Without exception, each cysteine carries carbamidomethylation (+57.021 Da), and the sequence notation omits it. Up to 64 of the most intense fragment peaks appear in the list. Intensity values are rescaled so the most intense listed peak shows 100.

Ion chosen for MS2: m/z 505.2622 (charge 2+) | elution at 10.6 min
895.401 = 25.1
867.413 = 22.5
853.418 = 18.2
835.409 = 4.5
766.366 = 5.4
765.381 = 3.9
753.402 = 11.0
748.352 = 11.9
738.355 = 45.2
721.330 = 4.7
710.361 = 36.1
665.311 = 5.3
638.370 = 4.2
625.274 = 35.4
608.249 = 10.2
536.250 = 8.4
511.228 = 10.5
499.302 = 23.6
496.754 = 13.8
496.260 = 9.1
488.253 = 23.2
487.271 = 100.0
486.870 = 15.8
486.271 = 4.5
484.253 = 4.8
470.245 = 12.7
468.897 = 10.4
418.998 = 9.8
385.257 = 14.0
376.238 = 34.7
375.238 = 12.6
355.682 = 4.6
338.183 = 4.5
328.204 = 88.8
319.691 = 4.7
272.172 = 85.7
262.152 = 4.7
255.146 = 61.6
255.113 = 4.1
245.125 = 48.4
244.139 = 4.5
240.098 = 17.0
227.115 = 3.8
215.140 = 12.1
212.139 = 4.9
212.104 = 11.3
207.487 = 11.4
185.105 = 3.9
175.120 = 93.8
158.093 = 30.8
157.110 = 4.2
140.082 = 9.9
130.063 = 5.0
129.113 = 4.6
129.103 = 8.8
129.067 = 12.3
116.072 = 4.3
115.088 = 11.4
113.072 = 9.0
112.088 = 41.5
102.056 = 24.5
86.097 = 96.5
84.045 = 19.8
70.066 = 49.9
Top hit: (-17.03)-QQDRNIPR [0.99]
Modified residues: cyclisation to pyroglutamate on the N-terminus
Explained intensity: 61%
Backbone bonds with an ion: 6 of 7
Protein's organism: Homo sapiens
Neutral mass: 1008.510 Da
Marked peaks: 70.066 [imm P], 84.045 [a1], 86.097 [imm L/I], 112.088 [imm R-17], 129.113 [imm R], 157.110 [y1-18], 158.093 [y1-17], 175.120 [y1], 212.104 [a2], 240.098 [b2], 255.146 [y2-17], 272.172 [y2], 319.691 [y5-17^2+], 328.204 [y5^2+], 385.257 [y3], 496.260 [prec-18^2+], 496.754 [prec-17^2+], 499.302 [y4], 511.228 [b4], 608.249 [b5-17], 625.274 [b5], 638.370 [y5-17], 710.361 [a6], 721.330 [b6-17], 738.355 [b6], 753.402 [y6-17], 835.409 [b7]

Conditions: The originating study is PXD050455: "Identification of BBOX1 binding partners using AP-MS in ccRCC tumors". In terms of species, the sample is from Homo sapiens. Experimental condition: material: cell-derived xenograft tumor; extract: HA-agarose immunoprecipitate, tryptic digest. The digestion used trypsin. Fragmentation by HCD; spectra measured on Q Exactive HF.